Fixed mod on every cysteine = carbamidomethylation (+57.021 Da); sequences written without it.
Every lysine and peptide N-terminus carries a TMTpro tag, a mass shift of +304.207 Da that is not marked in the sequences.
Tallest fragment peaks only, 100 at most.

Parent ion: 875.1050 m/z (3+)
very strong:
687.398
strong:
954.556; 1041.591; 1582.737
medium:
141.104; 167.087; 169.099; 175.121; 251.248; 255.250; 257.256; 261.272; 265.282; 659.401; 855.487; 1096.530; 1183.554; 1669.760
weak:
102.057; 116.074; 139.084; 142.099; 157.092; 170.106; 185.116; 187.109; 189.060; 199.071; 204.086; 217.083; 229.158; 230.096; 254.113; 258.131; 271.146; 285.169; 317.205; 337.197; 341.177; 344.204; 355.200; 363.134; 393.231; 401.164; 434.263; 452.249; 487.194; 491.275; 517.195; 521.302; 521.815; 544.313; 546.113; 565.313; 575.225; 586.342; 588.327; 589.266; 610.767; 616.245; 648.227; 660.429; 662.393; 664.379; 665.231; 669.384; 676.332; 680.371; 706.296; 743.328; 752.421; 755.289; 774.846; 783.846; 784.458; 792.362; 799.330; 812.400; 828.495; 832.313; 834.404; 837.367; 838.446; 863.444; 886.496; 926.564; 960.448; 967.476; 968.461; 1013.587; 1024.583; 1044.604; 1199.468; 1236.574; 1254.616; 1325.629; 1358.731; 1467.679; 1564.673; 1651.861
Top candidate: EGPVPAVSPCAASEESSVLYNR, probability 99%
Molecular formula: C106[13C]7H180N28[15N]2O39S
Theoretical neutral mass: 2622.2920 Da
Precursor error: +0.4 ppm
Bonds covered: 18 of 21
Order not fixed by the main ion series: L19-N21
Matched peaks:
* 175.121 = y1
* 565.313 = y4
* 664.379 = y5
* 838.446 = y7
* 967.476 = y8
* 1096.530 = y9
* 1183.554 = y10
* 1254.616 = y11
* 1325.629 = y12
* 743.328 = y13^2
* 1582.737 = y14
* 1669.760 = y15
* 434.263 = b1
* 491.275 = b2
* 588.327 = b3
* 687.398 = b4
* 784.458 = b5
* 855.487 = b6
* 954.556 = b7
* 1041.591 = b8
* 1236.574 = y11-H2O
* 1467.679 = y13-H2O
* 960.448 = y18-NH3^2
* 669.384 = b4-H2O
* 659.401 = a4
* 926.564 = a7
* 141.104 = PA-CO internal
* 169.099 = PA internal
* 187.109 = VS internal
* 199.071 = SE-H2O internal
* 217.083 = SE internal
* 355.200 = PAVS internal
* 452.249 = PAVSP internal
* 487.194 = PCAAS internal
* 616.245 = PCAASE internal

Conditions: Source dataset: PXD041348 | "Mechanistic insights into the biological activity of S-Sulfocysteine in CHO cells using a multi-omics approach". Biological source: Cricetulus griseus. Sample details: run type: fraction series; strain: CHO-K1 GS; material: cells; extract: tryptic peptides, high pH reversed-phase fraction; fraction: fraction 1. Protease used: trypsin. The peptides were measured on timsTOF Pro.